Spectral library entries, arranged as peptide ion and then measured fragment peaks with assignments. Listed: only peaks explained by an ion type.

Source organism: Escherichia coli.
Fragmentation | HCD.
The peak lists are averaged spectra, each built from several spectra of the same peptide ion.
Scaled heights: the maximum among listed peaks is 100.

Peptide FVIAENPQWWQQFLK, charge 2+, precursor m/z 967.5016
peak 147.113 / 21 "y1"
peak 157.134 / 9 "internal-IA-CO"
peak 159.092 / 20 "immonium W"
peak 173.092 / 4 "internal-AE-CO"
peak 185.129 / 22 "internal-IA"
peak 185.165 / 6 "internal-VI-CO"
peak 201.088 / 12 "internal-AE"
peak 213.160 / 8 "internal-VI"
peak 219.150 / 72 "a2"
peak 226.083 / 4 "internal-EN-H2O"
peak 226.119 / 23 "internal-PQ"
peak 244.094 / 9 "internal-EN"
peak 247.145 / 100 "b2"
peak 260.198 / 12 "y2"
peak 284.197 / 6 "internal-VIA"
peak 314.172 / 13 "internal-IAE"
peak 340.161 / 6 "internal-NPQ"
peak 360.230 / 32 "b3"
peak 403.271 / 5 "a4"
peak 407.267 / 15 "y3"
peak 428.214 / 10 "internal-IAEN"
peak 431.267 / 13 "b4"
peak 518.301 / 7 "y4-NH3"
peak 532.314 / 5 "a5"
peak 535.325 / 17 "y4"
peak 560.310 / 9 "b5"
peak 598.278 / 6 "internal-PQWW"
peak 630.831 / 14 "y9++"
peak 646.359 / 12 "y5-NH3"
peak 657.328 / 7 "b6-NH3"
peak 663.385 / 23 "y5"
peak 674.352 / 7 "b6"
peak 849.464 / 41 "y6"
peak 854.397 / 9 "internal-PQWWQQ"
peak 1035.544 / 34 "y7"
peak 1146.577 / 6 "y8-NH3"
peak 1163.601 / 9 "y8"
peak 1243.633 / 8 "y9-NH3"
peak 1260.656 / 97 "y9"
peak 1357.670 / 6 "y10-NH3"
peak 1374.701 / 30 "y10"
peak 1503.744 / 16 "y11"
peak 1574.782 / 19 "y12"
Estimated confidence: 99%

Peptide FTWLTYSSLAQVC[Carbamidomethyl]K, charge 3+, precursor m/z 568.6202
peak 120.082 / 48 "immonium F"
peak 129.103 / 30 "y1-H2O"
peak 130.087 / 15 "y1-NH3"
peak 136.077 / 100 "immonium Y"
peak 147.114 / 24 "y1"
peak 159.093 / 64 "immonium W"
peak 173.130 / 16 "internal-SL-CO"
peak 187.145 / 13 "internal-LT-CO"
peak 197.130 / 9 "internal-LT-H2O"
peak 200.104 / 11 "internal-AQ"
peak 201.125 / 10 "internal-SL"
peak 215.141 / 19 "internal-LT"
peak 221.131 / 16 "a2"
peak 249.125 / 10 "b2"
peak 288.134 / 8 "internal-TW"
peak 307.146 / 43 "y2"
peak 406.216 / 28 "y3"
peak 412.259 / 92 "internal-LAQV"
peak 435.208 / 8 "b3"
peak 517.247 / 12 "y4-NH3"
peak 534.272 / 15 "y4"
peak 605.312 / 48 "y5"
peak 631.328 / 8 "b5-H2O"
peak 718.392 / 14 "y6"
peak 805.424 / 10 "y7"
peak 892.461 / 12 "y8"
Estimated confidence: 99%

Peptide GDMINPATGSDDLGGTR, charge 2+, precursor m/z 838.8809
peak 104.053 / 28 "immonium M"
peak 141.103 / 3 "internal-PA-CO"
peak 169.098 / 6 "internal-PA"
peak 175.119 / 9 "y1"
peak 217.137 / 4 "internal-MI-CO"
peak 245.132 / 4 "internal-MI"
peak 276.101 / 4 "a3"
peak 304.096 / 36 "b3"
peak 389.186 / 8 "a4"
peak 390.208 / 6 "y4"
peak 417.181 / 9 "b4"
peak 503.295 / 10 "y5"
peak 514.200 / 5 "b5-NH3"
peak 531.225 / 5 "b5"
peak 564.773 / 7 "y12-H2O++"
peak 573.773 / 20 "y12++"
peak 618.321 / 8 "y6"
peak 630.795 / 5 "y13++"
peak 733.347 / 4 "y7"
peak 877.401 / 26 "y9"
peak 978.449 / 24 "y10"
peak 1049.485 / 11 "y11"
peak 1128.528 / 6 "y12-H2O"
peak 1146.538 / 100 "y12"
peak 1260.582 / 29 "y13"
Estimated confidence: 99%